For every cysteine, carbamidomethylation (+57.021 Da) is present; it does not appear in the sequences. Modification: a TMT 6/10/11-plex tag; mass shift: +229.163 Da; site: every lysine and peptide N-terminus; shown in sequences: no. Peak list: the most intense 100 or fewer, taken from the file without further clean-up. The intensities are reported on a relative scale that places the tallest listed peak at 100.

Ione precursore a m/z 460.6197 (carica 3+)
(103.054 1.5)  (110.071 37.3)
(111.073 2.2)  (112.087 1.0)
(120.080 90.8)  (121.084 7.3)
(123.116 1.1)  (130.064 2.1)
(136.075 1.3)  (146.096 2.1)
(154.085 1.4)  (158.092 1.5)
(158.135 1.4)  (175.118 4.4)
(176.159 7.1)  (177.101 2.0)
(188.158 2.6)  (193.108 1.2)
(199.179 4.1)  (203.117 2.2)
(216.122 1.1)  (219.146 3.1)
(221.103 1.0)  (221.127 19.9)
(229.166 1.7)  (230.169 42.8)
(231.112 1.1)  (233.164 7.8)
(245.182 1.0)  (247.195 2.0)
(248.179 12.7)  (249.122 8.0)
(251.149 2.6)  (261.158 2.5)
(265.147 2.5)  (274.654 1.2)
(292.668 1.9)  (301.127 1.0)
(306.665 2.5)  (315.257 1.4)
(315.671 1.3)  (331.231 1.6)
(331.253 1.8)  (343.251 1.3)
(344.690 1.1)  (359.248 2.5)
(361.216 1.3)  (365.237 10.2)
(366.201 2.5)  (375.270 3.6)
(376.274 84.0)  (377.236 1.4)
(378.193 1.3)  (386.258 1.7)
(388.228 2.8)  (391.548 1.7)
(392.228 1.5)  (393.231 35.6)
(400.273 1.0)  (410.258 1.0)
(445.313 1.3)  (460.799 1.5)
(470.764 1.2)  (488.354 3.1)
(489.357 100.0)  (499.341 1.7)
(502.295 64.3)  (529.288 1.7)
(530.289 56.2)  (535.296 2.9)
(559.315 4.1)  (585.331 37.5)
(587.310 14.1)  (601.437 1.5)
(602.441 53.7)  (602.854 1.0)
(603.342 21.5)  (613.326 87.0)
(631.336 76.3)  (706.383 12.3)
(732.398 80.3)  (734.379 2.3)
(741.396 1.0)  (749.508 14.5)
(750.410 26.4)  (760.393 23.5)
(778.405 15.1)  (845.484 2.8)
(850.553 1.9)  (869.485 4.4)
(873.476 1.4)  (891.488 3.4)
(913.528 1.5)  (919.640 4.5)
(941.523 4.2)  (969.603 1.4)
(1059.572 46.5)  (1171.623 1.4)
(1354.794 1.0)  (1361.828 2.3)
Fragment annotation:
110.071,immonium H
111.073,immonium H isotope
120.080,immonium F
121.084,immonium F isotope
136.075,immonium Y
221.127,int TF-CO
230.169,cleaved tag
231.112,int TF-H2O
233.164,int FL-CO
245.182,y2 2+
249.122,int TF
261.158,int FL
359.248,y1-NH3
365.237,a1
376.274,y1
393.231,b1
489.357,y2
502.295,a2
530.289,b2
602.441,y3
603.342,a3
613.326,b3-H2O
631.336,b3
749.508,y4
750.410,a4
760.393,b4-H2O
778.405,b4
850.553,y5
873.476,b5-H2O
891.488,b5
969.603,y6-H2O
Candidates:
  YHTFLLK (confidence 99%)
Modifications: only the fixed ones
Chemical formula: C62[13C]8H108N12[15N]2O14
Calculated mass: 1378.8379 Da
Mass error: -0.4 ppm
Intensity explained: 73%
Bond coverage: 6 of 6
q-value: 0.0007
Precursor neutral mass: 1378.837 Da
Residues the ladder does not order: none

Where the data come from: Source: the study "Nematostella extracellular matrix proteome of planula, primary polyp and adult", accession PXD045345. Taxonomy: Nematostella vectensis. The study defines the extracellular matrix proteome (matrisome) of the sea anemone Nematostella vectensis and how it changes across life stages. Decellularized mesoglea from planula larvae (3 dpf), primary polyps (10 dpf) and adults was analysed in biological triplicates by TMT9plex quantitative proteomics with high pH fractionation. Sample conditions: material: decellularized mesoglea (extracellular matrix). The digesting enzyme was trypsin. The measurements were made on Q Exactive.